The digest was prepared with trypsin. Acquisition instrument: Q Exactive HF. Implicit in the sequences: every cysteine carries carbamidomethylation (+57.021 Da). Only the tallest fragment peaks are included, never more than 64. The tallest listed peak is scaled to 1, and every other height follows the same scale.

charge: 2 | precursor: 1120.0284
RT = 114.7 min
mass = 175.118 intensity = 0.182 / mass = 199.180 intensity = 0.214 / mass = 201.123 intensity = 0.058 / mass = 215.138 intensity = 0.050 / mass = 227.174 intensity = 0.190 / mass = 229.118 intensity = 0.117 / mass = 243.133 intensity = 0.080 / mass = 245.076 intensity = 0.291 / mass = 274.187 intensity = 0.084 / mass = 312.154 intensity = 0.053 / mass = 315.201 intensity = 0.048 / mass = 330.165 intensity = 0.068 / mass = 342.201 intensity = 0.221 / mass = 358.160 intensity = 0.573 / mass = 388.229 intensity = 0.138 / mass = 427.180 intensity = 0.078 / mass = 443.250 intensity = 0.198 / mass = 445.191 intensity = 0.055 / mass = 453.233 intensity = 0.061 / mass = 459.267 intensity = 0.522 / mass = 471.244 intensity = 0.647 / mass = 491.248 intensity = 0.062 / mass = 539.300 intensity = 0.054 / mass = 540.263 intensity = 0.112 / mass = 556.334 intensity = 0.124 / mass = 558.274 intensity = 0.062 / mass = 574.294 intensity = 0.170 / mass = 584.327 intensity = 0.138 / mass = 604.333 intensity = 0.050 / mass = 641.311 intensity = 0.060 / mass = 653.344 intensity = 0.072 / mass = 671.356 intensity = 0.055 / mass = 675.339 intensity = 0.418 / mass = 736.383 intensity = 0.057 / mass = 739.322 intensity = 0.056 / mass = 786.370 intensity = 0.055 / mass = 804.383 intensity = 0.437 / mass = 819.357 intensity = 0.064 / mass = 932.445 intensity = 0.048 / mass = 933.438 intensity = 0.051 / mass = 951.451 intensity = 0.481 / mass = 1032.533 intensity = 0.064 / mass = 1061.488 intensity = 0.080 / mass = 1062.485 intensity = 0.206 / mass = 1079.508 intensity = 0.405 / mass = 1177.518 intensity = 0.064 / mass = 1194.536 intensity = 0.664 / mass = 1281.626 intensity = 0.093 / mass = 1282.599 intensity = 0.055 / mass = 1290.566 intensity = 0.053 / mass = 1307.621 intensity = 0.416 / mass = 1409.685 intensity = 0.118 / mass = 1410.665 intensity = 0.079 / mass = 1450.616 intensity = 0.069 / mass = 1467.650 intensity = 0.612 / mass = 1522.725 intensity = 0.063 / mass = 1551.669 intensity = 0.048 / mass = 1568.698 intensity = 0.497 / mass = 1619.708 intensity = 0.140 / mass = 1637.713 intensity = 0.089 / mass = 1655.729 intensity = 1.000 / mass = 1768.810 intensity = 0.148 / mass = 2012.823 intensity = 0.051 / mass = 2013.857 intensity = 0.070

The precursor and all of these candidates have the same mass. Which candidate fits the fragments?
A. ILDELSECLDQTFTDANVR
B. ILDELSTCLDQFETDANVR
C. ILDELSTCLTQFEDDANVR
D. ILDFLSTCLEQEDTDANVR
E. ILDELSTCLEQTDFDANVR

Candidate B. The b and y ions that match come to 14 for A, 22 for B, 17 for C, 10 for D and 17 for E.

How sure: 99%
Peak assignments: 175.118: y1, 274.187: y2, 388.229: y3, 459.267: y4, 574.294: y5, 675.339: y6, 804.383: y7, 951.451: y8, 1079.508: y9, 540.263: y9 2+, 1194.536: y10, 1307.621: y11, 1467.650: y12, 1568.698: y13, 1655.729: y14, 1768.810: y15, 227.174: b2, 342.201: b3, 471.244: b4, 584.327: b5, 671.356: b6, 932.445: b8, 786.370: y7-H2O, 933.438: y8-H2O, 1062.485: y9-NH3, 1177.518: y10-NH3, 1450.616: y12-NH3, 1551.669: y13-NH3, 1637.713: y14-H2O, 819.357: y14-H2O 2+, 453.233: b4-H2O, 653.344: b6-H2O, 199.180: a2, 443.250: a4, 556.334: a5, 201.123: internal-LS, 215.138: internal-EL-CO, 229.118: internal-LD, 243.133: internal-EL, 245.076: internal-DE, 312.154: internal-ELS-H2O, 330.165: internal-ELS, 358.160: internal-LDE, 445.191: internal-DELS